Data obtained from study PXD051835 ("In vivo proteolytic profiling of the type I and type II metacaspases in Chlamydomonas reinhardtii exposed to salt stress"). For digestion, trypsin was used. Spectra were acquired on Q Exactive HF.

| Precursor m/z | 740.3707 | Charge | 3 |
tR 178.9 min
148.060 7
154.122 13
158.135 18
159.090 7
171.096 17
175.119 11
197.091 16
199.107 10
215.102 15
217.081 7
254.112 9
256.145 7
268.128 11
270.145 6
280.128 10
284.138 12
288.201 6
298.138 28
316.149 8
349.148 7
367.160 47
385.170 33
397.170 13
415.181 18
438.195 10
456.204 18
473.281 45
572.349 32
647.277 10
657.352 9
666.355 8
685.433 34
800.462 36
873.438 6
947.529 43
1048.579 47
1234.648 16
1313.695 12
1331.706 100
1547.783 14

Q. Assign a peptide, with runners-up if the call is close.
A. [Acetyl]-ATTSAPTSEPWTFDLVGQLR, very high, 99%

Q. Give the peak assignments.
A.
* 1331.706 = y_11
* 1048.579 = y_9
* 473.281 = y_4
* 947.529 = y_8
* 800.462 = y_7
* 685.433 = y_6
* 385.170 = b_4-H2O
* 572.349 = y_5
* 298.138 = b_3-H2O
* 415.181 = int. PTSE
* 456.204 = b_5-H2O
* 1234.648 = y_10
* 197.091 = b_2-H2O
* 215.102 = b_2
* 1547.783 = y_13
* 284.138 = int. PW
* 1313.695 = y_11-H2O
* 175.119 = y_1
* 199.107 = int. PT
* 647.277 = int. PWTFD
* 657.352 = y_11-H2O(2+)
* 666.355 = y_11(2+)
* 316.149 = b_3
* 256.145 = int. PW-CO
* 217.081 = int. SE
* 159.090 = imm. W
* 270.145 = int. APT
* 288.201 = y_2
* 873.438 = y_15(2+)

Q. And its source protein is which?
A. Uncharacterized protein (CHLRE_08g378750v5, A0A2K3DHV6), residues 2 to 21.

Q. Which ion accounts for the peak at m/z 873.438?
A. The signal at m/z 873.438 is annotated y_15(2+): the last 15 residues (PTSEPWTFDLVGQLR), charge 2+.

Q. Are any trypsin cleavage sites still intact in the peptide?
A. None were missed.